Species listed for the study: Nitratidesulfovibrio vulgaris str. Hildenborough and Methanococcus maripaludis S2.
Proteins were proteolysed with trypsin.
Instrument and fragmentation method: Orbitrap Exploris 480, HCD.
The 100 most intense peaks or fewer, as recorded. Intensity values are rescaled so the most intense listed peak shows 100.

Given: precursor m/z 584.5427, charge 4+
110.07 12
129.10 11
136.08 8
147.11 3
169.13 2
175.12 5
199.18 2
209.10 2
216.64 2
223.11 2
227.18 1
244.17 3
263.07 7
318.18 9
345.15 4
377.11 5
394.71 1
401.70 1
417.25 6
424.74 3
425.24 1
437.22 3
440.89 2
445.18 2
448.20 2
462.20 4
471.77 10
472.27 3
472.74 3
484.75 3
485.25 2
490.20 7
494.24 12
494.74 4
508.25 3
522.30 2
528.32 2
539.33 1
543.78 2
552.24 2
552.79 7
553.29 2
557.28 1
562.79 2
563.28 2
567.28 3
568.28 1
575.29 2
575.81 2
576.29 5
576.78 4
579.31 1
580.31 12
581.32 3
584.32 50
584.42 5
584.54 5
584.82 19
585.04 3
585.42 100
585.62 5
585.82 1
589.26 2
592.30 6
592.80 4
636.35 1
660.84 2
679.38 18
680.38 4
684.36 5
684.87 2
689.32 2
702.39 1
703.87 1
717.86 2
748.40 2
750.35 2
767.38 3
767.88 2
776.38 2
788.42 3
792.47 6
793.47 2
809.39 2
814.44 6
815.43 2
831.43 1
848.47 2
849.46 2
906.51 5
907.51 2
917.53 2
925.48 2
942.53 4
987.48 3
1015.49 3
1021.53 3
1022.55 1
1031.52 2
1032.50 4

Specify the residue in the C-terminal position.
Arginine, R.

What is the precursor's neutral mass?
Subtract 1.00728 from the m/z and multiply the result by 4: 2334.142 Da.

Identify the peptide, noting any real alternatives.
HADIDHLAAAHPVPPMDDTRR
Chance of being right: 99%

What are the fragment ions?
y1 at 175.12 | y3++ at 216.64 | y8 at 987.48 | y8++ at 494.24 | y9++ at 543.78 | y10++ at 592.30 | y11++ at 660.84 | y11+++ at 440.89 | y14++ at 767.38 | b2 at 209.10 | b4 at 437.22 | b5 at 552.24 | b6++ at 345.15 | b7++ at 401.70 | b9++ at 472.74 | b10 at 1015.49 | b10++ at 508.25 | b11++ at 576.78 | y15-NH3++ at 815.43 | precursor++++ at 584.54 | imm. H at 110.07 | y8++ 13C at 494.74 | y10++ 13C at 592.80 | y14++ 13C at 767.88

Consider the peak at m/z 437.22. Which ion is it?
m/z 437.22 represents b4, namely the first 4 residues (HADI), charge 1+.

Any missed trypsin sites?
Yes: after R20 (1 in all).

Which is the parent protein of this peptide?
Type I restriction enzyme R protein N-terminal domain-containing protein (DVU_0400, Q72F15, Nitratidesulfovibrio vulgaris), residues 138 to 158.

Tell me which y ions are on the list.
y1, y3, y8, y9, y10, y11 and y14.